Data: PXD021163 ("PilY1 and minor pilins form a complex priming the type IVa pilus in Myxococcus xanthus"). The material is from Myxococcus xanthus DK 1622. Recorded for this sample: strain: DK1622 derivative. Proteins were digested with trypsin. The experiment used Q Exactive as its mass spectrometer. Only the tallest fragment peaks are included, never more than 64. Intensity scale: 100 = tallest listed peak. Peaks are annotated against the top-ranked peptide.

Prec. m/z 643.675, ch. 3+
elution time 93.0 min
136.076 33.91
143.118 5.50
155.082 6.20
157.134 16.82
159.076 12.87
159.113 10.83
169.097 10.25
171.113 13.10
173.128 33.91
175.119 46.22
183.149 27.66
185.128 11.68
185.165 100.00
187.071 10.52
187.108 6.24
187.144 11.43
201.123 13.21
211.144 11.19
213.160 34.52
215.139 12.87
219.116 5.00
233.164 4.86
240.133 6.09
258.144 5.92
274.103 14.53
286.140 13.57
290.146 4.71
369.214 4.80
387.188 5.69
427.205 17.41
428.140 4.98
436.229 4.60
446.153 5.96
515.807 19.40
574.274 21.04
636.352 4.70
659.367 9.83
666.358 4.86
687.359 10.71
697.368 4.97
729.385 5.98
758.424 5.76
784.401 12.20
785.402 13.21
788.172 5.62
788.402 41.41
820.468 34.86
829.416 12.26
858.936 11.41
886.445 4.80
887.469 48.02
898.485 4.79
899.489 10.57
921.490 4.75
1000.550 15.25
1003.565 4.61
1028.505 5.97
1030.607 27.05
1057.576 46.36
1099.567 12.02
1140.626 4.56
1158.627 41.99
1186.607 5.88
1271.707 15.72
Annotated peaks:
y1 +R	175.119
y2 +D	290.146
y3 +H	427.205
y4 +F	574.274
y5 +L	687.359
y6 +T	788.402
y7 +V	887.469
y8 +I	1000.550
y9 +G	1057.576
y10 +T	1158.627
y11 +L	1271.707
y11 2+	636.352
y13 2+ +GE	729.385
y16 2+ +GDS	858.936
b2 +VL	213.160
y10-H2O	1140.626
a2	185.165
internal LG-CO	143.118
internal TG	159.076
internal LG	171.113
internal VT-CO	173.128
internal GE	187.071
internal LT-CO	187.144
internal VT	201.123
internal LT	215.139
internal SGE	274.103
internal LGD	286.140
internal SGEL	387.188
First choice: VLGDSGELTGIVTLFHDR, probability 0.99
Modified residues: none
Calculated mass: 1928.0003 Da
Intensity explained: 62%
Cleavages seen: 13 of 17
Order not fixed by the main ion series: V1-L2, G3-S5, G6-E7